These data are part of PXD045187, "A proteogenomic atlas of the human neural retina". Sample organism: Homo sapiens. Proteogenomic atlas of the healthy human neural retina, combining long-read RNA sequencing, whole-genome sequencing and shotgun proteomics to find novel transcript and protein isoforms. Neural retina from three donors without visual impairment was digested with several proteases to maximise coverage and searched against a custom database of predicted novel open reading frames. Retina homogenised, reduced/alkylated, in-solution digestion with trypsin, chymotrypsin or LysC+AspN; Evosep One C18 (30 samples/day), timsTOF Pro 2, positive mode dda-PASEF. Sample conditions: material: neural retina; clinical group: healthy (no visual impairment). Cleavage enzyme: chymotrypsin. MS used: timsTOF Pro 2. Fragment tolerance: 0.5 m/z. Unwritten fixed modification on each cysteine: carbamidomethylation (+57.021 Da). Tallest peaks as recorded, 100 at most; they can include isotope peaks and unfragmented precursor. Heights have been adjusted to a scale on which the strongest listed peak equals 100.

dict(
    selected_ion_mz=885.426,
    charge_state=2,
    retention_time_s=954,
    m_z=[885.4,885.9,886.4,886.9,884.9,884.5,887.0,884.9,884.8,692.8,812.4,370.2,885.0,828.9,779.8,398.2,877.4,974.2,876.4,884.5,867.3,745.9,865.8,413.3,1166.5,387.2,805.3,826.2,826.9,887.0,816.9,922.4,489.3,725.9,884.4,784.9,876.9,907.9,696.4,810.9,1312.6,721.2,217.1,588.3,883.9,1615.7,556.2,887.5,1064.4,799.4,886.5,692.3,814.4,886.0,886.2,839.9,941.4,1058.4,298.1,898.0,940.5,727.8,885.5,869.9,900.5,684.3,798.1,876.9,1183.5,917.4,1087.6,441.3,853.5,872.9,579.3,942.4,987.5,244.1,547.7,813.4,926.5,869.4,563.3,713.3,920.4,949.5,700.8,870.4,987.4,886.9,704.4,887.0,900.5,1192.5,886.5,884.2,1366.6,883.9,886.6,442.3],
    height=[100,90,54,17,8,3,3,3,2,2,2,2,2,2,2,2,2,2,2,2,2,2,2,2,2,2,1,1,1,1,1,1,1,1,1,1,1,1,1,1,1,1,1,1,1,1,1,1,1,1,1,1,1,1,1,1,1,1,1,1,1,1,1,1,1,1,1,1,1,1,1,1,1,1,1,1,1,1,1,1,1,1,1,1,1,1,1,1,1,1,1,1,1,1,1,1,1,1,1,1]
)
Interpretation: ICIAENKAGEQDATIH
Conf.: 99%
Mods: only the fixed ones
Formula: C73H120N22O27S
Theoretical neutral mass: 1768.8414 Da
Intensity explained: 4%
Cleavages seen: 10 of 15
Measured neutral mass: 1768.837 Da
Order taken from the database: C2-I3, N6-K7, G9-E10, T14-H16
Annotation:
370.2	y3
828.9	y15^2
876.4	p-H2O^2
387.2	b3
1312.6	y12
556.2	y5
941.4	y9
900.5	b8
684.3	y6
1183.5	y11
441.3	y4
870.4	y8
1366.6	y13-NH3